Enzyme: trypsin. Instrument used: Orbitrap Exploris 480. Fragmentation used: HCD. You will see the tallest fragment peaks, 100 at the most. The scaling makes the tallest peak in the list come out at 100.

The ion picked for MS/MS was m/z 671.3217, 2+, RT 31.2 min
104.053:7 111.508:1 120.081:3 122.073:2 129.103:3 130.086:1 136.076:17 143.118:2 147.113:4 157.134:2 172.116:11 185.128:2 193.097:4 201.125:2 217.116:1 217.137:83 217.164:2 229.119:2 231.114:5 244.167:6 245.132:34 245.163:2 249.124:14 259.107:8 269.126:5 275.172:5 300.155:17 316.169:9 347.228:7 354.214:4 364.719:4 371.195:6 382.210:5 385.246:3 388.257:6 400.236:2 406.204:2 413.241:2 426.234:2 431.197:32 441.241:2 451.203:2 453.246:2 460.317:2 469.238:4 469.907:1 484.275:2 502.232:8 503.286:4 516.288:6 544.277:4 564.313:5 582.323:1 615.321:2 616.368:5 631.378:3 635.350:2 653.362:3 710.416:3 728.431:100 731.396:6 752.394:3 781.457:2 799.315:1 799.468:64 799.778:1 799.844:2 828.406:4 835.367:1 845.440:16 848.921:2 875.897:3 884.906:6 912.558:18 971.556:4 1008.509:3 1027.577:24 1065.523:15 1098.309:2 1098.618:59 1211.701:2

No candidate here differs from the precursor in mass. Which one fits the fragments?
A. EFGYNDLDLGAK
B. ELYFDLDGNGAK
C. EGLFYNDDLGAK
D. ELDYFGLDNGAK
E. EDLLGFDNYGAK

A, i.e. EFGYNDLDLGAK. b and y ions matched: 9 for A, 3 for B, 5 for C, 2 for D and 2 for E.

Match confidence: 99%
Fragment assignments: 147.11: y1 | 275.17: y3 | 388.26: y4 | 503.29: y5 | 616.37: y6 | 731.40: y7 | 845.44: y8 | 1008.51: y9 | 1065.52: y10 | 129.10: y1-H2O | 130.09: y1-NH3 | 201.13: y2-NH3 | 828.41: y8-NH3 | 259.11: b2-H2O | 249.12: a2 | 120.08: F immonium | 136.08: Y immonium
Probable second peptide in the scan: MIADIAPGNISIK [z=2] - 245.13: b2 | 316.17: b3 | 347.23: y3 | 431.20: b4 | 460.32: y4 | 615.32: b6 | 631.38: y6 | 728.43: y7 | 799.47: y8 | 912.56: y9 | 1027.58: y10 | 1098.62: y11 | 1211.70: y12